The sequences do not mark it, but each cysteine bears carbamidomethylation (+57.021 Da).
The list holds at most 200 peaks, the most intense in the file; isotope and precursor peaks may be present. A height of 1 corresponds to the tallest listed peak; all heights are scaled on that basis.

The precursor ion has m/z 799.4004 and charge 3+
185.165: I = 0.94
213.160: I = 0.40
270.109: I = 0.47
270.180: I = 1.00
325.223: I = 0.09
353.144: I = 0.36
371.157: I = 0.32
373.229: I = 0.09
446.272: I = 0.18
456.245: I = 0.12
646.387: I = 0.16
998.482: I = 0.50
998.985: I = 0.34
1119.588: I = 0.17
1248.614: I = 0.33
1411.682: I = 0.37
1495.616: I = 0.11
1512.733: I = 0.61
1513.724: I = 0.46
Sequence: VIGMPGDTITYENDMLSINGKK [probable, 90%]
Modified residues: none; Monoisotopic mass: 2395.1763 Da; Precursor error: +1.3 ppm; Share of listed intensity explained: 89%; Measured neutral mass: 2395.179 Da
Peaks accounted for:
a2	185.165
b2	213.160
int(PGD)	270.109
b3	270.180
int(PGDT)	371.157
y4	446.272
y6	646.387
y18(2+)	998.482
y18(2+)+i	998.985
y10	1119.588
y11	1248.614
y12	1411.682
y13	1512.733
y13+i	1513.724

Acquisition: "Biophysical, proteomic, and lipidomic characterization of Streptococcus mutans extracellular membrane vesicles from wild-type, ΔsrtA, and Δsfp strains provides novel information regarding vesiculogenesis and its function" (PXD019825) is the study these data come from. Species of origin: Streptococcus mutans serotype C. Sample conditions: material: cytoplasmic membrane; medium: Terleckyj defined medium; genotype: sfp deletion. Peptides were generated by digestion with trypsin. Acquisition was done on Q Exactive HF.